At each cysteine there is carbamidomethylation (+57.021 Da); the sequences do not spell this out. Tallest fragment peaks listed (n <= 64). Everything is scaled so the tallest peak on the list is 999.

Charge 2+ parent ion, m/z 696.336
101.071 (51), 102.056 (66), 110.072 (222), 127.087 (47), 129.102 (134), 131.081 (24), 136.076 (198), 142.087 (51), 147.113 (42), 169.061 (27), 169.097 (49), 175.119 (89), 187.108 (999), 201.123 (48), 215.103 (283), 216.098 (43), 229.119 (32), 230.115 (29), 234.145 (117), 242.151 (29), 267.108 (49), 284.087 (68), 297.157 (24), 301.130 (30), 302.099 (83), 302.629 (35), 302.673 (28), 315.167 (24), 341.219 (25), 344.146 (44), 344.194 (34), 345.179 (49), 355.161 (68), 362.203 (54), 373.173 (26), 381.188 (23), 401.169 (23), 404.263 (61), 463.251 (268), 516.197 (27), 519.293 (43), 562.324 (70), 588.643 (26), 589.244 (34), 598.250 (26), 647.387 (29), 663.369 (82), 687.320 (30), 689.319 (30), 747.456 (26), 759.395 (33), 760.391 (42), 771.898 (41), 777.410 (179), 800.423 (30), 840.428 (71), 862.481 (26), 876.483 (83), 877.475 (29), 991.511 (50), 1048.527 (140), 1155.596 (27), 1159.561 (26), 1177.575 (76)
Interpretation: DVEGDVNTVTQSK
P(correct): 99%
Chemical formula: C56H94N16O25; Calculated monoisotopic mass: 1390.6576 Da; Explained intensity: 69%; Bonds covered: 11 of 12; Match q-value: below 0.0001; Protein's organism: Echinococcus multilocularis; Observed mass: 1390.657 Da
Identified fragments:
- 187.108: a2
- 215.103: b2
- 463.251: y4
- 777.410: y7
- 1048.527: y10
- 129.102: y1-H2O
- 234.145: y2
- 876.483: y8
- 302.099: internal EGD
- 663.369: y6
- 1177.575: y11
- 562.324: y5
- 284.087: internal EGD-H2O
- 102.056: E immonium
- 362.203: y3
- 101.071: Q immonium
- 991.511: y9
- 345.179: y3-NH3
- 201.123: internal TV
- 344.146: b3
- 216.098: internal NT
- 760.391: y7-NH3
- 147.113: y1
- 344.194: y3-H2O
- 759.395: y7-H2O
- 229.119: internal VE
- 687.320: p-H2O++
- 230.115: internal TQ
- 516.197: b5
- 373.173: a4
- 1159.561: y11-H2O
- 297.157: internal VNT-H2O
- 315.167: internal VNT
- 401.169: b4

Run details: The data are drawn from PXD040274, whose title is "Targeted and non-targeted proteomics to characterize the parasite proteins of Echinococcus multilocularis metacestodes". The biological material was derived from Echinococcus multilocularis. Conditions of this sample: material: metacestode vesicle tissue; method: nanoLC C18, Q Exactive, data-dependent label-free. Digestion: trypsin. Fragmentation used: HCD.